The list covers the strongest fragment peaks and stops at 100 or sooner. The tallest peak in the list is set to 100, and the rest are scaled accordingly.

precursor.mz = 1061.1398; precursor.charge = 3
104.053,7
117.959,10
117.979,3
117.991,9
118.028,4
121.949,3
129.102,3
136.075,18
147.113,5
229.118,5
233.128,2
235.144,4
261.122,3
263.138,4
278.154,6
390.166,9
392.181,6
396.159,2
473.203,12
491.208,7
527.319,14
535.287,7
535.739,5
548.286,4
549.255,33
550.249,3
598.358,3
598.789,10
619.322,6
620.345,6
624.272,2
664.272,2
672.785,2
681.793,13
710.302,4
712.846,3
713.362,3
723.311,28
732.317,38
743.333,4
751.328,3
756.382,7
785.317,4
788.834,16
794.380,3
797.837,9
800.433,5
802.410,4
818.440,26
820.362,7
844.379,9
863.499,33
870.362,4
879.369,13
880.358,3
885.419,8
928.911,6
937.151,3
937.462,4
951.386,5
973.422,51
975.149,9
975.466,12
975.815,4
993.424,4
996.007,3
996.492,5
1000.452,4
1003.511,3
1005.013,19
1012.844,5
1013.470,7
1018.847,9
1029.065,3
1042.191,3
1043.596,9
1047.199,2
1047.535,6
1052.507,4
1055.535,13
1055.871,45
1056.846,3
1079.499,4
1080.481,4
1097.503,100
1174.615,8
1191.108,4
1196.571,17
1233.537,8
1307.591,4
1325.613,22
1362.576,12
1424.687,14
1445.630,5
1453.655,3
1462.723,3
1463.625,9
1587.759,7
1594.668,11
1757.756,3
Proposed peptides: {"DENDRLTEPYETMYVEVPDEHANGVMK": 0.99}
Mods: none
Chemical formula: C135H205N35O50S2
Calculated mass: 3180.4016 Da
Precursor mass error: -1.3 ppm
Explained intensity: 60%
Bond coverage: 19 of 26
Protein match: Large ribosomal subunit assembly factor BipA (bipA, B2UQ24)
Location: 396-422
Organism: Akkermansia muciniphila
Order not fixed by the main ion series: D1-L6, N23-V25
Fragment matches: y1 147.113, y2 278.154, y5 548.286, y6 619.322, y7 756.382, y8 885.419, y9 1000.452, y10 1097.503, y10++ 549.255, y11 1196.571, y11++ 598.789, y12 1325.613, y13 1424.687, y13++ 712.846, y14 1587.759, y14++ 794.380, b6 743.333, b7 844.379, b8 973.422, b9++ 535.739, b10 1233.537, b11 1362.576, b11++ 681.793, b12 1463.625, b12++ 732.317, b13 1594.668, b13++ 797.837, b14++ 879.369, b15++ 928.911, b16++ 993.424, y1-H2O 129.102, y10-H2O 1079.499, y10-NH3 1080.481, b11-H2O++ 672.785, b12-H2O++ 723.311, b13-H2O++ 788.834, b14-H2O++ 870.362, internal-VE 229.118, internal-PY-CO 233.128, internal-YV-CO 235.144, internal-PY 261.122, internal-YV 263.138, internal-EPY 390.166, internal-YVE 392.181, internal-TMY 396.159, internal-PDEHAN 664.272, internal-PYETMY 785.317, imm(M) 104.053, imm(Y) 136.075

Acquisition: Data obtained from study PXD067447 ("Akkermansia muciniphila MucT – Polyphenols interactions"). The sample was sourced from Akkermansia muciniphila ATCC BAA-835. Sample details: strain: MucT (ATCC BAA-835); material: cells; medium: basal medium; treatment: vehicle control; time: 21 h. The proteins had been digested by trypsin. MS instrument: Orbitrap Exploris 480 | fragmentation: HCD.